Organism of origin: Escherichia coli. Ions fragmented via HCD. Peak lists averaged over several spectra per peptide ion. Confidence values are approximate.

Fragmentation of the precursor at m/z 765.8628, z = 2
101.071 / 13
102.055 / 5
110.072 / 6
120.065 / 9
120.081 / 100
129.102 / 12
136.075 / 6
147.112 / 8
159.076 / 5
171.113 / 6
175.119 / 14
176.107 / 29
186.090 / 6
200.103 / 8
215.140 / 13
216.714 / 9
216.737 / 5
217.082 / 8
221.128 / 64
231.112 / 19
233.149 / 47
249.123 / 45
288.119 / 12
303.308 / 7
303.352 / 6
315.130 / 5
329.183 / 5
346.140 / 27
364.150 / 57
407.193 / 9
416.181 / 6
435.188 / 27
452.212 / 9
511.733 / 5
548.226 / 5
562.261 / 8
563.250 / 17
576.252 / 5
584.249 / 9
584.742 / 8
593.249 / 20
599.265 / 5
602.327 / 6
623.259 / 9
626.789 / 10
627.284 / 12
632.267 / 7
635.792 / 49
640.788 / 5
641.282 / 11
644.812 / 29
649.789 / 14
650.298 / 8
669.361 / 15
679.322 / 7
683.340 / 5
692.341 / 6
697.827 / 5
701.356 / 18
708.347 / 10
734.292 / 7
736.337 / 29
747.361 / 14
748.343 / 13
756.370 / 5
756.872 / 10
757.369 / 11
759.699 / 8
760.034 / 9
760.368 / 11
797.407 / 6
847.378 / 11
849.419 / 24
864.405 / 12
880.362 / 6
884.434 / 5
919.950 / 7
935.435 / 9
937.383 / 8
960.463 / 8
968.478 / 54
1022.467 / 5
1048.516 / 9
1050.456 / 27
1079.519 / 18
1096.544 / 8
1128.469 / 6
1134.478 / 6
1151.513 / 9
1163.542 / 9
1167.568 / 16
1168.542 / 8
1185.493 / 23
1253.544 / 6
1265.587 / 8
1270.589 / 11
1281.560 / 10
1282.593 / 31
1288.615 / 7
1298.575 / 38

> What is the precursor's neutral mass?
1529.711 Da; that is (m/z − 1.00728) times 2.

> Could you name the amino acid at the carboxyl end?
The residue is threonine (T).

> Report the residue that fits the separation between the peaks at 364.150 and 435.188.
Gap of 71.038 observed, consistent with residue mass 71.037 for alanine (A).

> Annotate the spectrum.
120.065 y1 +T | 233.149 y2 +I | 669.361 y6 | 797.407 y7 +Q | 968.478 y9 +GN | 1096.544 y10 +Q | 1167.568 y11 +A | 1282.593 y12 +D | 249.123 b2 +FT | 364.150 b3 +D | 435.188 b4 +A | 563.250 b5 +Q | 1128.469 b10 | 1185.493 b11 +G | 593.249 b11^2+ | 1298.575 b12 +I | 649.789 b12^2+ | 102.055 y1-H2O | 215.140 y2-H2O | 1079.519 y10-NH3 | 1265.587 y12-NH3 | 231.112 b2-H2O | 346.140 b3-H2O | 584.249 b11-H2O^2+ | 584.742 b11-NH3^2+ | 1281.560 b12-NH3 | 640.788 b12-H2O^2+ | 641.282 b12-NH3^2+ | 697.827 b13-NH3^2+ | 221.128 a2 | 407.193 a4 | 1270.589 a12 | 171.113 int. GI | 186.090 int. QG | 200.103 int. AQ | 217.082 int. TD | 288.119 int. TDA | 315.130 int. DAQ | 416.181 int. TDAQ | 101.071 immonium Q | 110.072 immonium H | 120.081 immonium F | 650.298 b12^2+ 13C

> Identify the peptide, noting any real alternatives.
FTDAQGNQHEGIIT
Estimated confidence: secure
Other candidates: none found

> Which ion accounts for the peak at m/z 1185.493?
m/z 1185.493 is identified as b11, representing the first 11 residues (FTDAQGNQHEG), charge 1+.